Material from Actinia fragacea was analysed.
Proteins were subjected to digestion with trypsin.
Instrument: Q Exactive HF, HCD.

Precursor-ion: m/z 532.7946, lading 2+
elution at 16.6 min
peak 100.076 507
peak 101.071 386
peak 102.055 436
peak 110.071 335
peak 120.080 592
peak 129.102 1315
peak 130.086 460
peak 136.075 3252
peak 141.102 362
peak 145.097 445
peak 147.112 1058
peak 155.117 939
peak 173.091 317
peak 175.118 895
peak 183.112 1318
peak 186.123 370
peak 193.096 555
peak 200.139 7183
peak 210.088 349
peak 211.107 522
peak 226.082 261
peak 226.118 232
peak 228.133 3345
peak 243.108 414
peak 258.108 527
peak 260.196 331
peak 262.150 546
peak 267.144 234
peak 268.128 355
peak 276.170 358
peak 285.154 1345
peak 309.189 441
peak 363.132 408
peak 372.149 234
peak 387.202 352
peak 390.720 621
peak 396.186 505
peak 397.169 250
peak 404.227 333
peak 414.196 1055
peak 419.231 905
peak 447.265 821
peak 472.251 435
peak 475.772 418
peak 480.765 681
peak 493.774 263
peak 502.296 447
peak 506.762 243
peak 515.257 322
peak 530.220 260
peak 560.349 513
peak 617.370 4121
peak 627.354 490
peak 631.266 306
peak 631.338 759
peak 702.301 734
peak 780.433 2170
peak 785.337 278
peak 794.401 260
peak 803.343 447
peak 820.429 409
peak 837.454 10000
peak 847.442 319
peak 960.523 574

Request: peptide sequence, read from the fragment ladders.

For precursor m/z 532.7946 and charge 2+: neutral mass 1063.575 Da.

Reading the y ions from the C-terminus, with water plus a proton (19.018) as the start:
y1 175.118: +156.100 = R
y2 262.150: +87.032 = S
y3 447.265: +185.115 = K(+57.02)
y4 560.349: +113.084 = L/I
y5 617.370: +57.021 = G
y6 780.433: +163.063 = Y
y7 837.454: +57.021 = G
What is left from the last y ion to MH+: 227.13 = a mass that would fit A + R, or L/I + N, or Q + V

b series, N-terminal residue first, counted from a proton (1.007):
b2 228.133: +227.126 = a mass that would fit A + R, or L/I + N, or Q + V
b3 285.154: +57.021 = G

What the steps support is [227.126 Da]GYGLK(+57.02)SR; they leave the rest open. Each L may be isoleucine.

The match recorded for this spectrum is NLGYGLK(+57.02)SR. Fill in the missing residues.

NL weighs 227.127, for the gap of 227.126.
The peptide's calculated mass is 1063.577 Da.

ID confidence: very likely, 90%
What each peak is: y1 at 175.118, y2 at 262.150, y3 at 447.265, y4 at 560.349, y5 at 617.370, y5(2+) at 309.189, y6 at 780.433, y6(2+) at 390.720, y7 at 837.454, y7(2+) at 419.231, y8(2+) at 475.772, b2 at 228.133, b3 at 285.154, y7-NH3 at 820.429, b2-NH3 at 211.107, b3-H2O at 267.144, b3-NH3 at 268.128, a2 at 200.139, imm Y at 136.075